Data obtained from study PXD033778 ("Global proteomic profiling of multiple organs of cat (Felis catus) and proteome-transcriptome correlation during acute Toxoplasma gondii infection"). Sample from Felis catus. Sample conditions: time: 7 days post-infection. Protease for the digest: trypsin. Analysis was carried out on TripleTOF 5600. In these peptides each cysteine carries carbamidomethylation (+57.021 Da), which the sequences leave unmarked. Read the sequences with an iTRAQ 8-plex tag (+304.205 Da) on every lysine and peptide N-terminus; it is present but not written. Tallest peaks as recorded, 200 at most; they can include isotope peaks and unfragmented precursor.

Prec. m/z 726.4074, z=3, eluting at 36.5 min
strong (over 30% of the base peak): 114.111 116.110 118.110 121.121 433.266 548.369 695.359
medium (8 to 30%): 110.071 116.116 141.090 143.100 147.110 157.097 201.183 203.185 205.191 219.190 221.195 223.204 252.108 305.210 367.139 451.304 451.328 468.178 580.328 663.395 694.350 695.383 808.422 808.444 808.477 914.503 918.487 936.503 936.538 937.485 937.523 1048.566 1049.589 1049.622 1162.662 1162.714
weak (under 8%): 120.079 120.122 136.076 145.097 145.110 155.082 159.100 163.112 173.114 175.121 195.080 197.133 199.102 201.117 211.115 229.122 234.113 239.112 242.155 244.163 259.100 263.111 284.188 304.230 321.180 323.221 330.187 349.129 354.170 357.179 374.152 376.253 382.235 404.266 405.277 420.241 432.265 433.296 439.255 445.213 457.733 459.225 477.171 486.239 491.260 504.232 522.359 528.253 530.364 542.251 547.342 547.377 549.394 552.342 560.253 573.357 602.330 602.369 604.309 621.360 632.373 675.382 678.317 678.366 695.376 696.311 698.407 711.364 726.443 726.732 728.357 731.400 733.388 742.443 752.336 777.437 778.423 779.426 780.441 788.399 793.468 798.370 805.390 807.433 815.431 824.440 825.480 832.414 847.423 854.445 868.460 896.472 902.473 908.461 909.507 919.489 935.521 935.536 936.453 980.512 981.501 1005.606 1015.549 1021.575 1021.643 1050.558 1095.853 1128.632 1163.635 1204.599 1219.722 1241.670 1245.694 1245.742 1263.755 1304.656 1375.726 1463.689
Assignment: QFDIQLLTHNDPK (confidence 99%)
Modifications: only the fixed ones; Calculated mass: 2176.2102 Da; Error: -4.5 ppm; Intensity explained: 40%; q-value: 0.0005; From protein: GCS light chain (DNTTIP2, A0ABI7XXN5); Protein's organism: Felis catus; Order not shown by the fragments: P12-K13
Interpreted peaks:
- immonium H, 110.071
- tag reporter, 114.111
- tag reporter, 116.110
- tag reporter, 116.116
- tag reporter, 118.110
- tag reporter, 120.122
- tag reporter, 121.121
- whole tag, 305.210
- a1, 405.277
- b1, 433.266
- y2, 548.369
- a2, 552.342
- b2, 580.328
- y8^2, 621.360
- y3, 663.395
- b3, 695.359
- y4, 777.437
- b4, 808.444
- b11^2, 815.431
- y5-H2O, 896.472
- y5, 914.503
- b5-H2O, 918.487
- b5-H2O+i, 919.489
- b5, 936.503
- y6, 1015.549
- b6, 1049.589
- y7, 1128.632
- b7, 1162.662
- b8-H2O, 1245.694